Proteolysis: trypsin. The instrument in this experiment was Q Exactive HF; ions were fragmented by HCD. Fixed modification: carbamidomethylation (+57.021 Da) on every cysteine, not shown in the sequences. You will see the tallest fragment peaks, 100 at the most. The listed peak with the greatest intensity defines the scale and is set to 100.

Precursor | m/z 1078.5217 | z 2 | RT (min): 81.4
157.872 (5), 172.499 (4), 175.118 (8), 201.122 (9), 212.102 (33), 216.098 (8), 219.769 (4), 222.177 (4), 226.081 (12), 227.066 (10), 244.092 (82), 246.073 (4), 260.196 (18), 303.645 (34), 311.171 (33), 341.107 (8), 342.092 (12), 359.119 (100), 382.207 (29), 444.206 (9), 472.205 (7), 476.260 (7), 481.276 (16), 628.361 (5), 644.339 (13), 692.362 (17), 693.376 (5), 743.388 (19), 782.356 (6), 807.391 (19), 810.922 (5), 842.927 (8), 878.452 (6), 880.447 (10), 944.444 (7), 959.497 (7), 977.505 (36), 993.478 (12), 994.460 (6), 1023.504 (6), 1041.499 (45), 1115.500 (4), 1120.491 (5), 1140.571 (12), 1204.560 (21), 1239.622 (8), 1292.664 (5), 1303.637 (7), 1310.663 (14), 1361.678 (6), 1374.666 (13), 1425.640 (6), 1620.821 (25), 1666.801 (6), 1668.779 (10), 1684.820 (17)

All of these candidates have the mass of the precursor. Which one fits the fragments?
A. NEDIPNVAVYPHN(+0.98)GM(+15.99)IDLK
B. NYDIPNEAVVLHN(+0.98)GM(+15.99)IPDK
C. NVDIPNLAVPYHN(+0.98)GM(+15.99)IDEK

A

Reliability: 0.99
Marked peaks: 359.119 = b3 | 244.092 = b2 | 1041.499 = y9 | 977.505 = y9-CH4SO | 311.171 = int(PNV) | 212.102 = int(PN) | 382.207 = int(PNVA) | 1204.560 = y10 | 743.388 = y7-CH4SO | 807.391 = y7 | 260.196 = y2 | 692.362 = y6 | 1684.820 = y15 | 481.276 = int(PNVAV) | 1310.663 = y12-CH4SO | 1374.666 = y12 | 644.339 = int(PNVAVY) | 226.081 = b2-H2O | 1140.571 = y10-CH4SO | 342.092 = b3-NH3 | 880.447 = y8-CH4SO | 227.066 = b2-NH3 | 444.206 = a4 | 216.098 = a2 | 842.927 = y15^2 | 341.107 = b3-H2O | 944.444 = y8 | 1303.637 = y11 | 472.205 = b4 | 1666.801 = y15-H2O | 1023.504 = y9-H2O | 782.356 = b7 | 628.361 = y6-CH4SO | 810.922 = y15-CH4SO^2